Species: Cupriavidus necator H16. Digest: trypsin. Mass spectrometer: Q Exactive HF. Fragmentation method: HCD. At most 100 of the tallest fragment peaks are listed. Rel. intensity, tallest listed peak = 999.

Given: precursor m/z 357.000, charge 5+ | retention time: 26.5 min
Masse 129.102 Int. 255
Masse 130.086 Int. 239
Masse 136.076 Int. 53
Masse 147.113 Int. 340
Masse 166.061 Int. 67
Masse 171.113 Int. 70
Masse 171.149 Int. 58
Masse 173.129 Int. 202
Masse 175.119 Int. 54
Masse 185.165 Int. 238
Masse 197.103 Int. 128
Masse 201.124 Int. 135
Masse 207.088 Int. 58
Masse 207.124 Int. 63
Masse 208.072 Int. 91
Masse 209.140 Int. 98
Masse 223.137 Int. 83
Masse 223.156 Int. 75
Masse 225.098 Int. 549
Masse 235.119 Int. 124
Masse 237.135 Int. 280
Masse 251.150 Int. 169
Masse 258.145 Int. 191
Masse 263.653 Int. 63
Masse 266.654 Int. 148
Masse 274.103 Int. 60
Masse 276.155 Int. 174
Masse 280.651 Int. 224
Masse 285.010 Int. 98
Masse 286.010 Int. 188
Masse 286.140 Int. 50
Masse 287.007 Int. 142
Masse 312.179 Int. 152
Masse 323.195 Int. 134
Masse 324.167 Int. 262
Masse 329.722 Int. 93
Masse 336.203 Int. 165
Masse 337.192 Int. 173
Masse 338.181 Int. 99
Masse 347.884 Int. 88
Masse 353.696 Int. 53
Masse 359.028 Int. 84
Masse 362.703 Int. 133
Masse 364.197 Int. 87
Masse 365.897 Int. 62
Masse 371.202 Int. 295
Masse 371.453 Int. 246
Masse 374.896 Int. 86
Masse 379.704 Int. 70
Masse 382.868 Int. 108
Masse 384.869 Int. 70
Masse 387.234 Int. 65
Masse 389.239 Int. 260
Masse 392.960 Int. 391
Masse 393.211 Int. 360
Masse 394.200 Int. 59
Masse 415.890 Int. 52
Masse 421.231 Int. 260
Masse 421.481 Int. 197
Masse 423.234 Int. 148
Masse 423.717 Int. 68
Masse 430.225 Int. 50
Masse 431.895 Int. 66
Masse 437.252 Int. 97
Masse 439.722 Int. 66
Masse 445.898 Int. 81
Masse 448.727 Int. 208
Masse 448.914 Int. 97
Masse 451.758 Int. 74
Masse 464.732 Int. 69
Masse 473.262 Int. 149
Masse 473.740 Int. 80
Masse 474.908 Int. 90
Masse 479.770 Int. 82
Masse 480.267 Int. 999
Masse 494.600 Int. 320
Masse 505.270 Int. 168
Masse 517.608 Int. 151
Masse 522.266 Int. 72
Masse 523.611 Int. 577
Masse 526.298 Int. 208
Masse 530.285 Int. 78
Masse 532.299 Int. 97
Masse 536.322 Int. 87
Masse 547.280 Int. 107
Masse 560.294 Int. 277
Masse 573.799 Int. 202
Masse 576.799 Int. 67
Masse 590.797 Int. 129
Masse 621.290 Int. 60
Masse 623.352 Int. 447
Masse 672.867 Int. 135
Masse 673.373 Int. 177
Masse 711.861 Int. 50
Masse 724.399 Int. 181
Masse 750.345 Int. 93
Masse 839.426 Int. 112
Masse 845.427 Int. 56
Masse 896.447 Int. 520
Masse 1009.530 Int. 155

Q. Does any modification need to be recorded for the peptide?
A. No modification to report.

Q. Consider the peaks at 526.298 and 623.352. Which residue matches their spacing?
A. Gap of 97.054 observed, consistent with residue mass 97.053 for proline (P).

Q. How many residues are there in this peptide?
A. 16 residues long.

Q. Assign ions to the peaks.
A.
129.102  y1-H2O
130.086  y1-NH3
147.113  y1
185.165  a2
258.145  y2-H2O
263.653  y4++
274.103  int GDT
276.155  y2
286.140  int LGD
312.179  y5++
324.167  int SHV
336.203  int HVV
338.181  int ISH
353.696  y6-H2O++
362.703  y6++
382.868  y10+++
389.239  y3
415.890  y11+++
423.234  int SHVV
437.252  b4
439.722  y8-H2O++
448.727  y8++
448.914  y12+++
473.262  int HVVH
494.600  y13+++
505.270  y9++
523.611  y14+++
526.298  y4
536.322  b5
573.799  y10++
623.352  y5
672.867  y12++
673.373  y12++ isotope
724.399  y6
839.426  y7
896.447  y8
1009.530  y9

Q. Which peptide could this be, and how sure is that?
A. VISHVVHLGDTPHLEK
Match probability: 0.99
Next best: nothing close

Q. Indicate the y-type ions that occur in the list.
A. y1, y2, y3, y4, y5, y6, y7, y8, y9, y10, y11, y12, y13 and y14.

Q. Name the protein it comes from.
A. ATP synthase gamma chain (atpG, Q0K5M6), residues 133 to 148.

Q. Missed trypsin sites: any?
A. No.

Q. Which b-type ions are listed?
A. b4 and b5.